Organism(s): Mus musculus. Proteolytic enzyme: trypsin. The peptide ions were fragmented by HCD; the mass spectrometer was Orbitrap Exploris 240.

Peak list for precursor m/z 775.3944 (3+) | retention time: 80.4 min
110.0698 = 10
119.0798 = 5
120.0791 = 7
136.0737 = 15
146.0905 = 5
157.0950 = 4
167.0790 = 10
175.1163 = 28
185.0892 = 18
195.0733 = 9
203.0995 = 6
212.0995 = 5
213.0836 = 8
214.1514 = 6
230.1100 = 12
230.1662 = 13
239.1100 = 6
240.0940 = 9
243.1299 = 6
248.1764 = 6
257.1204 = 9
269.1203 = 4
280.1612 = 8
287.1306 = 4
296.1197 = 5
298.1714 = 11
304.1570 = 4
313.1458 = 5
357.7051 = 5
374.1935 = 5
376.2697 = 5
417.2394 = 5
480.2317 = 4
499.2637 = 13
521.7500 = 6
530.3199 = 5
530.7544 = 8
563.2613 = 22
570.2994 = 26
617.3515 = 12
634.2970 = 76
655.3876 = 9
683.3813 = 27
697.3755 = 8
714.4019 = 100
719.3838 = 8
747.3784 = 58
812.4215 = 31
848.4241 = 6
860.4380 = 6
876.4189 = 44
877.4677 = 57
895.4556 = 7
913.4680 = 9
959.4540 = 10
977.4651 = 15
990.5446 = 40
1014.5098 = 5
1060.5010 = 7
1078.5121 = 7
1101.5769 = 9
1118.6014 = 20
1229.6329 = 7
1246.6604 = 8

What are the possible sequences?
(+229.16)-M(+15.99)GEAIETTQQLYPSLLER
Estimated confidence: secure
Alternatives: none in contention

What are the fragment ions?
y1 at 175.1163, y2 at 304.1570, y3 at 417.2394, y4 at 530.3199, y5 at 617.3515, y6 at 714.4019, y6^2 at 357.7051, y7 at 877.4677, y8 at 990.5446, y9 at 1118.6014, y10 at 1246.6604, b3 at 563.2613, b4 at 634.2970, b5 at 747.3784, b6 at 876.4189, b7 at 977.4651, b8 at 1078.5121, y2-NH3 at 287.1306, y6-NH3 at 697.3755, y7-NH3 at 860.4380, y9-NH3 at 1101.5769, y10-NH3 at 1229.6329, b3-CH4SO at 499.2637, b4-CH4SO at 570.2994, b5-CH4SO at 683.3813, b6-CH4SO at 812.4215, b7-CH4SO at 913.4680, b7-H2O at 959.4540, b8-CH4SO at 1014.5098, b8-H2O at 1060.5010, a5 at 719.3838, a6 at 848.4241, internal-PS-CO at 157.0950, internal-PS-H2O at 167.0790, internal-PS at 185.0892, internal-TT at 203.0995, internal-TQ-H2O at 212.0995, internal-TQ at 230.1100, internal-IE at 243.1299, internal-QQ at 257.1204, internal-PSL-H2O at 280.1612, internal-PSL at 298.1714, immonium Y at 136.0737, tag ion at 230.1662

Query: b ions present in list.
b3, b4, b5, b6, b7 and b8.

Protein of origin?
Ran-binding protein 9 (Ranbp9, P69566), residues 344 to 361.

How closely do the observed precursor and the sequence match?
Calculated m/z: 775.4050; error: -13.7 ppm.

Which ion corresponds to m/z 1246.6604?
The ion y10 gives the peak at m/z 1246.6604; it corresponds to the last 10 residues (QQLYPSLLER), charge 1+.